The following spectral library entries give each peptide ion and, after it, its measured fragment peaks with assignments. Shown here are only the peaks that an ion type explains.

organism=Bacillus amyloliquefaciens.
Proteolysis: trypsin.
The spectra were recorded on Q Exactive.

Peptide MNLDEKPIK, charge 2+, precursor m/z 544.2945
104.053 100 imm. M
129.103 54 y1-18
130.087 11 y1-17
147.113 24 y1
211.144 6 PI internal
218.095 6 a2
229.064 5 b2-17
240.136 8 EK-18 internal
246.091 43 b2
258.144 6 EK internal
260.197 7 y2
357.249 55 y3
485.340 6 y4
614.390 9 y5
729.411 29 y6
842.496 30 y7
939.519 9 y8-17
956.540 17 y8
How sure: secure